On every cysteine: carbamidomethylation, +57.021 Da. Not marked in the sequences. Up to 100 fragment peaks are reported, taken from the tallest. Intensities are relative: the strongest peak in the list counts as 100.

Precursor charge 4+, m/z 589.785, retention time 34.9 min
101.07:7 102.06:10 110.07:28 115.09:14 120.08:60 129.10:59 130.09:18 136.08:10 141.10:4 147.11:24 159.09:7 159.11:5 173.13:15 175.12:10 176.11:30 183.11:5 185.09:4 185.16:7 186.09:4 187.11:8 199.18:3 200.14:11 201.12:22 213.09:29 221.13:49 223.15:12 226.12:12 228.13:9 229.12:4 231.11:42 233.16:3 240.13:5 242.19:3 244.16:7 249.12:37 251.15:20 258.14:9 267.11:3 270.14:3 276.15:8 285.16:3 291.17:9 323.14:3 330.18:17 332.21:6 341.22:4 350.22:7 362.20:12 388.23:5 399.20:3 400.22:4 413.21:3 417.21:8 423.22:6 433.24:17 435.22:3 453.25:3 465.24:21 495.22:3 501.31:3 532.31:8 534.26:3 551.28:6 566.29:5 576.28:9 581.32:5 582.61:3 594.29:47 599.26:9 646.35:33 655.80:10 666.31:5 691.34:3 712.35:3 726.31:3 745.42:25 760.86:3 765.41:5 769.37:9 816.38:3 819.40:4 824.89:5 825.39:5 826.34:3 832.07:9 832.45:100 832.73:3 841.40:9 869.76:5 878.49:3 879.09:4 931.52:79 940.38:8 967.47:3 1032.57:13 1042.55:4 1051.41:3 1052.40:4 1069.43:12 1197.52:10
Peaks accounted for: 147.11 [y1 +K]; 276.15 [y2 +E]; 423.22 [y3 +F]; 551.28 [y4 +Q]; 666.31 [y5 +D]; 826.34 [y6 +C]; 940.38 [y7 +N]; 1069.43 [y8 +Q[Deamidated]]; 1197.52 [y9 +K]; 599.26 [y9^2+]; 655.80 [y10^2+ +I]; 712.35 [y11^2+ +L]; 769.37 [y12^2+ +N]; 251.15 [b2 +HL]; 350.22 [b3 +V]; 465.24 [b4 +D]; 594.29 [b5 +E]; 691.34 [b6 +P]; 819.40 [b7 +Q]; 129.10 [y1-18]; 130.09 [y1-17]; 258.14 [y2-18]; 534.26 [y4-17]; 1051.41 [y8-18]; 1052.40 [y8-17]; 760.86 [y12-17^2+]; 824.89 [y13-17^2+]; 332.21 [b3-18]; 576.28 [b5-18]; 223.15 [a2]; 566.29 [a5]; 341.22 [internal-NLI]; 453.25 [internal-PQNL]; 101.07 [imm(Q)]; 102.06 [imm(E)]; 110.07 [imm(H)]; 120.08 [imm(F)]; 825.39 [y13-17^2+ isotope]
Top candidate: HLVDEPQNLIKQ[Deamidated]NCDQFEK, fairly confident, 90% or HLVDEPQNLIKQN[Deamidated]CDQFEK, doubtful, 5%
The doubt is over which residue is modified.
Modified residues: deamidation on Q12
Theoretical neutral mass: 2355.1165 Da
Cleavages seen: 17 of 18
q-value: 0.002
Protein: Albumin (ALB, P02769)
Observed mass: 2355.111 Da

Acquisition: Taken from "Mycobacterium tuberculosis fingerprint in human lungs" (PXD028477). Species in the dataset: Homo sapiens and Mycobacterium tuberculosis H37Rv. Sample conditions: material: exhaled breath condensate; extract: total protein, trypsin digest. The enzyme used for digestion was trypsin. Acquisition was done on Q Exactive HF-X.